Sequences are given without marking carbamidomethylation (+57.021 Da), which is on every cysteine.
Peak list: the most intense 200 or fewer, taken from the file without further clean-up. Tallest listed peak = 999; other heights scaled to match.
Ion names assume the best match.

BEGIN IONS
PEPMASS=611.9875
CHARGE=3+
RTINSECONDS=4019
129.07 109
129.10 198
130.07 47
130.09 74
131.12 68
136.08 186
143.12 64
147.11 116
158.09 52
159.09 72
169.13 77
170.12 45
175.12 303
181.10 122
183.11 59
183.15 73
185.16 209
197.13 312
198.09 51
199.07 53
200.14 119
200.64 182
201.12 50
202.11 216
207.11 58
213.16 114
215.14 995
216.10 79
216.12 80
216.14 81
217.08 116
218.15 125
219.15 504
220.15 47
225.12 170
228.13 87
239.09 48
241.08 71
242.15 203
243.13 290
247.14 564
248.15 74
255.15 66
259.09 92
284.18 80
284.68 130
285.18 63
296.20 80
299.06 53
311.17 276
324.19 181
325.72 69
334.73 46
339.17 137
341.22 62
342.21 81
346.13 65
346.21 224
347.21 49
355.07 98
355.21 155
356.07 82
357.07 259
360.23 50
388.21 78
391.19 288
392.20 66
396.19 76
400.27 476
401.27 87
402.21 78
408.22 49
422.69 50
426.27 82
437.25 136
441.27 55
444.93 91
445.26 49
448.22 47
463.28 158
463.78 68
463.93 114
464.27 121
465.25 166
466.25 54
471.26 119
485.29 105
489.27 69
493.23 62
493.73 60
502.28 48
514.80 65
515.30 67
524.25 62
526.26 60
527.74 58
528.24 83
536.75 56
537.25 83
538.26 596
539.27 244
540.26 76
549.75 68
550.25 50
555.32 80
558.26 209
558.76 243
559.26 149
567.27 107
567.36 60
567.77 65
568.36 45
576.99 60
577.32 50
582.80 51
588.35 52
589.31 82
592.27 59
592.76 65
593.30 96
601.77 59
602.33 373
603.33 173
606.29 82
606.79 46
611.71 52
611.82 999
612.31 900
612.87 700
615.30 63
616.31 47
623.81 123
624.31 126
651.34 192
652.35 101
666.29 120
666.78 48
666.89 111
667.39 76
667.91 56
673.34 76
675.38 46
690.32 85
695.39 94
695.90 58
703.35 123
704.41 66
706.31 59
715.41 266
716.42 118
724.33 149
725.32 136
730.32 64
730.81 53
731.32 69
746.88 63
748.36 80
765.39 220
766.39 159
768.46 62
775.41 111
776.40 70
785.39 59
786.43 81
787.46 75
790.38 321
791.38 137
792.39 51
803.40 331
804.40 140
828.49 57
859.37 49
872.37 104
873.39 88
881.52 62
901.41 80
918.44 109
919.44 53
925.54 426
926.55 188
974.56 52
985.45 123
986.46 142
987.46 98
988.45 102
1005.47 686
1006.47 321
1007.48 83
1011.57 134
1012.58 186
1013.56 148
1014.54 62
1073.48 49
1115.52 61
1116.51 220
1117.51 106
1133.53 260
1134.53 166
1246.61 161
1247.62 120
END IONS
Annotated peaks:
mz,ion
147.11,y1
218.15,y2
355.21,y3
502.28,y4
589.31,y5
703.35,y6
790.38,y7
918.44,y8
1005.47,y9
1133.53,y10
567.27,y10++
1246.61,y11
623.81,y11++
673.34,y12++
746.88,y13++
243.13,b2
342.21,b3
489.27,b4
129.10,y1-H2O
130.09,y1-NH3
200.14,y2-H2O
201.12,y2-NH3
901.41,y8-NH3
988.45,y9-NH3
1115.52,y10-H2O
1116.51,y10-NH3
558.26,y10-H2O++
558.76,y10-NH3++
615.30,y11-NH3++
225.12,b2-H2O
324.19,b3-H2O
471.26,b4-H2O
215.14,a2
341.22,internal-VIQ
346.21,internal-VFV
360.23,internal-IVF
216.14,a2 iso1
347.21,internal-VFV iso1
559.26,y10-NH3++ iso1
567.77,y10++ iso1
624.31,y11++ iso1
791.38,y7 iso1
792.39,y7 iso2
919.44,y8 iso1
1006.47,y9 iso1
1117.51,y10-NH3 iso1
1134.53,y10 iso1
1247.62,y11 iso1
Possible sequences:
1. EIVFVIQSQSNSFHAK (almost certain)
Modified residues: none
Elemental formula: C83H128N22O25
Monoisotopic mass: 1832.9421 Da
Matched intensity: 28%
Bond coverage: 14 of 15
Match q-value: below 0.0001
Species: Mus musculus
Observed mass: 1832.941 Da
Order not fixed by the main ion series: E1-I2

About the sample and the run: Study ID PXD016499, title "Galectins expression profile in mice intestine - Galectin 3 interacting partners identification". Sample origin: Mus musculus. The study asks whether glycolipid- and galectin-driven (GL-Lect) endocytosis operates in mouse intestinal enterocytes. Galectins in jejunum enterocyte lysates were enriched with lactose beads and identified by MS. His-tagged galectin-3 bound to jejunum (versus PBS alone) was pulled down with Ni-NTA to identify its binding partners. The protease used was trypsin. Dissociation method: HCD.